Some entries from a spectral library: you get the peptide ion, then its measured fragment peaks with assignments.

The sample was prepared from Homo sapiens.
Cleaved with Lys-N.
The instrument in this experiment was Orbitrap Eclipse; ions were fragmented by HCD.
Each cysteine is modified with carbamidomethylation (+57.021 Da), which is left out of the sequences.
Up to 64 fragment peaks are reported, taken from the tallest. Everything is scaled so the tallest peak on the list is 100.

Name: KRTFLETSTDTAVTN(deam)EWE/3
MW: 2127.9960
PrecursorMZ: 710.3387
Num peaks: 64
120.080 4 Imm-F
129.102 16
130.050 16 y1-H2O
130.064 15
132.080 9
136.075 4
143.118 3
148.060 51 y1
148.075 3
159.075 6
159.091 100 Imm-W
170.060 4
171.076 3 TS-H2O internal
173.092 3 TA internal
187.086 7
189.086 5 TS internal
201.122 4 VT internal
217.081 12 TD internal
229.012 7
229.043 11
245.075 5 N(deam)E internal
269.517 3
270.111 3
299.103 4
300.120 3
317.113 35
318.121 4
334.140 17 y2
346.123 8 TN(deam)E internal
405.156 3
481.461 3
590.309 8 b10 2+
631.824 9 b11-H2O 2+
640.832 12 b11 2+
646.403 5 b5
653.840 4
654.341 4
658.330 5
662.343 4
667.337 12 b12-H2O 2+
676.343 36 b12 2+
696.362 3
707.868 4
718.363 4
725.879 17 b13 2+
746.394 3
767.397 4 b14-H2O 2+
775.449 8 b6
776.433 4
776.898 3
816.395 4
824.905 5 b15-H2O 2+
825.420 5
833.915 22 b15 2+
876.482 4 b7
889.446 5 b16-H2O 2+
898.440 16 b16 2+
964.489 4
991.471 4 b17 2+
1039.559 3
1179.598 8 b10
1351.681 9 b12
1352.701 8
1450.753 7 b13
Confidence in the match: 85%

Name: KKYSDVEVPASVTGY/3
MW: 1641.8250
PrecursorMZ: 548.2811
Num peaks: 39
120.080 25
129.102 100 b2 2+
136.076 82 Imm-Y
141.102 14
141.127 10
159.077 13
165.055 43
169.097 26
182.081 84 y1
185.560 11
193.098 21
201.122 11
218.065 11
229.024 40
231.124 61
238.118 33 PAS-H2O internal
239.102 71 y2
256.128 20 PAS internal
305.166 11
337.183 10
340.150 15 y3
347.198 11
446.342 10
530.266 15
537.284 14
539.279 67
543.781 13
559.295 14 b10 2+
602.814 12 b11 2+
648.323 10
681.305 11
719.358 23
813.939 11
848.407 27
850.427 21 b7
931.459 13
949.479 86
958.488 13
1186.615 13 b11-H2O
Confidence in the match: 99%